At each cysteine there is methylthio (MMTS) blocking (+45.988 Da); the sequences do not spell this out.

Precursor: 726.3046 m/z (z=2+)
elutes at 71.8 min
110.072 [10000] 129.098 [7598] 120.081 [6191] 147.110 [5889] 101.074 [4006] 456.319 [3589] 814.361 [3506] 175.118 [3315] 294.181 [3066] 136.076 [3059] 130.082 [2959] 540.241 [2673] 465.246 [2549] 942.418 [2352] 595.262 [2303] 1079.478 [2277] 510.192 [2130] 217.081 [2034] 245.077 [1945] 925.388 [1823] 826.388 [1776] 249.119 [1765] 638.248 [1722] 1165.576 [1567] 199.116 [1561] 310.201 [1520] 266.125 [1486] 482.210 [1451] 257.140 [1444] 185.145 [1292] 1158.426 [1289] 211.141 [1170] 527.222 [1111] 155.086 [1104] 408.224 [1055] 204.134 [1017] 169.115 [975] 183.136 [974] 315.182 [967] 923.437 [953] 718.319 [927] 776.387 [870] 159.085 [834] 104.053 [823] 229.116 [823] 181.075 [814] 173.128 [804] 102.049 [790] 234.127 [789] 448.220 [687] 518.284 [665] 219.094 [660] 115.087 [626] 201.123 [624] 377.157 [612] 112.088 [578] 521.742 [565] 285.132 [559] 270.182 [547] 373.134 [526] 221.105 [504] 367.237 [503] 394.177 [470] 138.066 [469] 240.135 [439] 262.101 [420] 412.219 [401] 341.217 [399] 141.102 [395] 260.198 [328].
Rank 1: DEQHQCSLGNFK
Match confidence: 99%
Modifications: only the fixed ones; Elemental formula: C59H90N18O21S2; Monoisotopic mass: 1450.5969 Da; Precursor error: -1.6 ppm; Bonds covered: 8 of 11; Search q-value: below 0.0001; Taxon: Gallus gallus; Order taken from the database: D1-E2, C6-L8
Peak annotations:
110.072 → H immonium
120.081 → F immonium
147.110 → y1
173.128 → int(SL-CO)
201.123 → int(SL)
217.081 → a2
245.077 → b2
266.125 → int(QH)
294.181 → y2
373.134 → b3
408.224 → y3
448.220 → y4-NH3
465.246 → y4
510.192 → b4
540.241 → y9^2
595.262 → y10-H2O^2
638.248 → b5
814.361 → y7
925.388 → y8-NH3
942.418 → y8
1079.478 → y9
1158.426 → b10

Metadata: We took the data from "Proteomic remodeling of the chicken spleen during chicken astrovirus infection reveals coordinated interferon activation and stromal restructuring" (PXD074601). Derived from Gallus gallus. Conditions of this sample: strain: specific-pathogen-free White Leghorn; material: spleen; time: 4 days post-infection. Peptides were generated by digestion with trypsin. Data were collected on Q Exactive.